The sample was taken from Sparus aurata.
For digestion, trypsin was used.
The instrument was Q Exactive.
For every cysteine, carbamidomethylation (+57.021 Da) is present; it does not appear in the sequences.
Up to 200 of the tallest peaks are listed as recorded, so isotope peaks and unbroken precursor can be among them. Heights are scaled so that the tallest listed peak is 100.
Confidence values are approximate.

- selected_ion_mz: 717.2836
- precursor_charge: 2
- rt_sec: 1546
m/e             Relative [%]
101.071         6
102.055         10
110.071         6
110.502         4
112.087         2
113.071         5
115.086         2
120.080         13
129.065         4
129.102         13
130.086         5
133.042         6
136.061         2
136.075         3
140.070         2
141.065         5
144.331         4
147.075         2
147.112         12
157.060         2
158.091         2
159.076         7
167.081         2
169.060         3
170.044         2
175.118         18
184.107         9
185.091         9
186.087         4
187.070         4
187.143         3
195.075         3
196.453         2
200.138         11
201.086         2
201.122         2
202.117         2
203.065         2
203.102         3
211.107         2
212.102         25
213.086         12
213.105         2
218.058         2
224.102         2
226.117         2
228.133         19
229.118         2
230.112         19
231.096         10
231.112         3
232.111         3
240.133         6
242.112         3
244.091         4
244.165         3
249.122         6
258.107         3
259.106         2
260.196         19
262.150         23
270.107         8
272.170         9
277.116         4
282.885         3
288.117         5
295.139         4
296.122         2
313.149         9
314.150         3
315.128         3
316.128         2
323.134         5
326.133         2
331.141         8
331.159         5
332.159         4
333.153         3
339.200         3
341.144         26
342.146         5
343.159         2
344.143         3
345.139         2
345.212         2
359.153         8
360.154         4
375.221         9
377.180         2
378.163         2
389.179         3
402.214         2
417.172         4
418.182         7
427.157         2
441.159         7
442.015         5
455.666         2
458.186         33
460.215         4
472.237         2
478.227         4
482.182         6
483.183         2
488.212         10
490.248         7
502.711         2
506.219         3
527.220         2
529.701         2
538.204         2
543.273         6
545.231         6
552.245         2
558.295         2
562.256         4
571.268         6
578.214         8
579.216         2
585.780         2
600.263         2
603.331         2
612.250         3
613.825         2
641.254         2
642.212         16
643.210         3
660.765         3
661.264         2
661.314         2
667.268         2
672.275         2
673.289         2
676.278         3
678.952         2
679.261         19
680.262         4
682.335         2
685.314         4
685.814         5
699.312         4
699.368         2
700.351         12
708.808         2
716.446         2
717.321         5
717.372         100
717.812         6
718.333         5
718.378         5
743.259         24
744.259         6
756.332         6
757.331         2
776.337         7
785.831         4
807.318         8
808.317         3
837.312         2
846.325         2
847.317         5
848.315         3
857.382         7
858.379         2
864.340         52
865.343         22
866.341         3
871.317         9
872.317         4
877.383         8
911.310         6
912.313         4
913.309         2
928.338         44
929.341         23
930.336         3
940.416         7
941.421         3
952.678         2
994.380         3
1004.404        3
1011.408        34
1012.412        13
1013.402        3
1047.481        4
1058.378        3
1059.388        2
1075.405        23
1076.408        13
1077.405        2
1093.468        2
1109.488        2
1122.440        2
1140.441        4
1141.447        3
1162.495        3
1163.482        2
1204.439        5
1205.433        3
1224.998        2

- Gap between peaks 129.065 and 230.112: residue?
  The residue mass of threonine (T) is 101.048, which matches the gap of 101.047.

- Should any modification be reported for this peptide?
  Yes; oxidation on M11.

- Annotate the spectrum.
  175.118 -> y1 +R; 482.182 -> y3 +CM[Oxidation]; 642.212 -> y4 +C; 743.259 -> y5 +T; 871.317 -> y6 +Q; 928.338 -> y7 +G; 1075.405 -> y8 +F; 538.204 -> y8++; 1204.439 -> y9 +E; 129.065 -> b2 +AG; 230.112 -> b3 +T; 359.153 -> b4 +E; 506.219 -> b5 +F; 158.091 -> y1-NH3; 418.182 -> y3-CH4SO; 578.214 -> y4-CH4SO; 679.261 -> y5-CH4SO; 807.318 -> y6-CH4SO; 427.157 -> y6-H2O++; 864.340 -> y7-CH4SO; 911.310 -> y7-NH3; 455.666 -> y7-H2O++; 1011.408 -> y8-CH4SO; 1058.378 -> y8-NH3; 212.102 -> b3-H2O; 341.144 -> b4-H2O; 488.212 -> b5-H2O; 545.231 -> b6-H2O; 673.289 -> b7-H2O; 101.071 -> a2; 202.117 -> a3; 331.159 -> a4; 478.227 -> a5; 270.107 -> int GTE-H2O; 288.117 -> int GTE; 333.153 -> int FGQ; 360.154 -> int TEF-H2O; 378.163 -> int TEF; 102.055 -> immonium E; 112.087 -> immonium R-NH3; 120.080 -> immonium F; 133.042 -> immonium C(cam); 213.105 -> b3-H2O 13C; 342.146 -> b4-H2O 13C; 483.183 -> y3 13C; 579.216 -> y4-CH4SO 13C; 643.210 -> y4 13C; 680.262 -> y5-CH4SO 13C; 744.259 -> y5 13C; 808.317 -> y6-CH4SO 13C; 865.343 -> y7-CH4SO 13C; 866.341 -> y7-CH4SO 13C2; 872.317 -> y6 13C; 912.313 -> y7-NH3 13C; 913.309 -> y7-NH3 13C2; 929.341 -> y7 13C; 930.336 -> y7 13C2; 1012.412 -> y8-CH4SO 13C; 1059.388 -> y8-NH3 13C; 1076.408 -> y8 13C; 1077.405 -> y8 13C2; 1205.433 -> y9 13C

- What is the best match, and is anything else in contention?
  AGTEFGQTCCM[Oxidation]R (prob. 99%)

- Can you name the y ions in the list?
  y1, y3, y4, y5, y6, y7, y8 and y9.

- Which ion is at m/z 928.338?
  The signal at m/z 928.338 is annotated y7: the last 7 residues (GQTCCMR), charge 1+.

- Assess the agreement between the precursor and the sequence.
  A theoretical m/z of 717.2840 puts the error at -0.5 ppm.

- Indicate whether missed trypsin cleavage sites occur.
  No site was missed.